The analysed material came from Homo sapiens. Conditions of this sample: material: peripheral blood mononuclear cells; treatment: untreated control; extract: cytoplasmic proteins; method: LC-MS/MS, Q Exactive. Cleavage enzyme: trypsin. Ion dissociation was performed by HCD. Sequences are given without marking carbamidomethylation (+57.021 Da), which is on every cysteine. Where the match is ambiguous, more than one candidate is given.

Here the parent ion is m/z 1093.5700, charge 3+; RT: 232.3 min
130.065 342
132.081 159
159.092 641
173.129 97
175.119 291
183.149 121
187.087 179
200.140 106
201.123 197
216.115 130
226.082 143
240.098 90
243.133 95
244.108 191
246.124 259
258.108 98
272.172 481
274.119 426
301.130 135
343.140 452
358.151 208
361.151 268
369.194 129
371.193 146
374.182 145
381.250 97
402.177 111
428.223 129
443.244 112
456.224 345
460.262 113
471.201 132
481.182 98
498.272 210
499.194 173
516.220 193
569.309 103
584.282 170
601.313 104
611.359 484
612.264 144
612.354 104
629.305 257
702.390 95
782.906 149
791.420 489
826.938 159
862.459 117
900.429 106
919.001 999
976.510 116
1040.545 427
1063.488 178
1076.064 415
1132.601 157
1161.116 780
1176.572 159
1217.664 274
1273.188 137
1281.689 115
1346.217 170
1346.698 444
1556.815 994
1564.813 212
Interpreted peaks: y(1) +R at 175.119 | y(3) +RE at 460.262 | y(5) +LE at 702.390 | y(13)^2 at 791.420 | y(14)^2 +A at 826.938 | y(15)^2 +A at 862.459 | y(16)^2 +L at 919.001 | y(17)^2 +D at 976.510 | y(19)^2 +GA at 1040.545 | y(20)^2 +A at 1076.064 | y(21)^2 +L at 1132.601 | y(22)^2 +G at 1161.116 | y(23)^2 +L at 1217.664 | y(25)^2 +EQ(deam) at 1346.698 | b(2) +SW at 274.119 | b(3) +S at 361.151 | y(13)-17 at 1564.813 | y(13)-17^2 at 782.906 | b(3)-18 at 343.140 | b(4)-18 at 456.224 | b(5)-18 at 569.309 | a(2) at 246.124 | int SL-28 at 173.129 | int SL at 201.123 | int LE at 243.133 | int QLE at 371.193 | W immonium at 159.092
Possible peptides:
* SWSLLEQ(deam)LGLAGADLAAPGVQQQLELERER [favoured]
* SWSLLEQLGLAGADLAAPGVQQQLELERER as its M+1 isotope [outside chance]
Measured neutral mass: 3277.688 Da